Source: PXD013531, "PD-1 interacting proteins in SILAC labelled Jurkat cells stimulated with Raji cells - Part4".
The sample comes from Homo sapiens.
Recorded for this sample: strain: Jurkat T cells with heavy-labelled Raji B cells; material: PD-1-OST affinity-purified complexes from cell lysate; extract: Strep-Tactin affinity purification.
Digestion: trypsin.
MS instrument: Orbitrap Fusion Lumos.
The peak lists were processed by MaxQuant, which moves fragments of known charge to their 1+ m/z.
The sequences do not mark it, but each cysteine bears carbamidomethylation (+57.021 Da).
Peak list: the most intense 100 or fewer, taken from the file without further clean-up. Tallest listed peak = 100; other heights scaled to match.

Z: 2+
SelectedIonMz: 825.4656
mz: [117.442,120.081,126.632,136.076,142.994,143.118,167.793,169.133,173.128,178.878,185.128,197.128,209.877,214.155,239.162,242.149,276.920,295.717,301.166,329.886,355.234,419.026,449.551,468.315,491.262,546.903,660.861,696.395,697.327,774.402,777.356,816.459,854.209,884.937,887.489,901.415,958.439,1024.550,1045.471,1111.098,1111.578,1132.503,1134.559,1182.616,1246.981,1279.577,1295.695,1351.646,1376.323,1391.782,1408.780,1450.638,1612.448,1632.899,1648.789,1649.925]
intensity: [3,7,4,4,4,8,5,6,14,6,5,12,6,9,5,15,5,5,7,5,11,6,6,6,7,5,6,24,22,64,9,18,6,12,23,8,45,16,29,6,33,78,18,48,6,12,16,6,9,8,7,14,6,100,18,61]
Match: QILIASHLPSYELR(+10.01)
Match confidence: almost certain, 99%
Elemental formula: C69[13C]6H122N16[15N]4O21 | Calculated monoisotopic mass: 1648.9176 Da | Explained intensity: 37% | Bonds covered: 8 of 13 | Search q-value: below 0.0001 | Protein's organism: Homo sapiens | Precursor neutral mass: 1648.917 Da | Order not fixed by the main ion series: Q1-I2, P9-L13
Assigned peaks: 185.128 (y1); 774.402 (y6); 887.489 (y7); 1024.550 (y8); 1111.578 (y9); 1182.616 (y10); 1295.695 (y11); 1408.780 (y12); 242.149 (b2); 355.234 (b3); 468.315 (b4); 214.155 (a2); 816.459 (prec-H2O²⁺); 1649.925 (prec); 136.076 (immonium Y)